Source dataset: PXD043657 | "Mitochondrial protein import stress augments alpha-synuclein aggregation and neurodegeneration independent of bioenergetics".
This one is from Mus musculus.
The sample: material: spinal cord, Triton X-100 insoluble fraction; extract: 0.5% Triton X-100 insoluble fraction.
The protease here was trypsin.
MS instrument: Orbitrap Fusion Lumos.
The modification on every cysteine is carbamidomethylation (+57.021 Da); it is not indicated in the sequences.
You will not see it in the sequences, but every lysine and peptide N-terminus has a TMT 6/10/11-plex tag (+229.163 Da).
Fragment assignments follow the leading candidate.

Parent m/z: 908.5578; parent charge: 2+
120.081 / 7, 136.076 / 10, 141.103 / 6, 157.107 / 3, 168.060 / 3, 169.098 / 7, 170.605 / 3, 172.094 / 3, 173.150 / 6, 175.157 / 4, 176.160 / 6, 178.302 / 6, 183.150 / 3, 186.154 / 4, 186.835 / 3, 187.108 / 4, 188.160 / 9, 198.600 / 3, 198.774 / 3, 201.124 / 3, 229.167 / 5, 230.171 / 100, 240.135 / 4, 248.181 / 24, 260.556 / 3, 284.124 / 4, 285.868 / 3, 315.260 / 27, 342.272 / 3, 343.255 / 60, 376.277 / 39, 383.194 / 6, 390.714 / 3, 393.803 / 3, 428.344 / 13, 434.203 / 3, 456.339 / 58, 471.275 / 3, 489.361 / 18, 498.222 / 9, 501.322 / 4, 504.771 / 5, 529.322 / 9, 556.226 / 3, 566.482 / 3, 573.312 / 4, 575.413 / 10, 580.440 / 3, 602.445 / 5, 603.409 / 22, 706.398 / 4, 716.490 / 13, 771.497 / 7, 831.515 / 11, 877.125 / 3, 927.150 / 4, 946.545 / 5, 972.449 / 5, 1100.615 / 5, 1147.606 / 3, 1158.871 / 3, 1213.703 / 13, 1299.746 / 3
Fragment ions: 376.28 is y1 +K, 489.36 is y2 +L, 602.45 is y3 +L, 716.49 is y4 +N, 831.52 is y5 +D, 946.55 is y6 +D, 1213.70 is y9 +PAV, 343.26 is b1 +L, 456.34 is b2 +L, 603.41 is b3 +F, 771.50 is b5 +PA, 1100.62 is b8 +VDD, 315.26 is a1, 428.34 is a2, 575.41 is a3, 141.10 is internal PA-28, 169.10 is internal PA, 383.19 is internal PAVD, 498.22 is internal PAVDD, 120.08 is Imm-F, 230.17 is intact tag
Top hit: LLFPAVDDNLLK (0.99)
PTMs: only the fixed ones | Taxon: Mus musculus | Residues the ladder does not order: P4-A5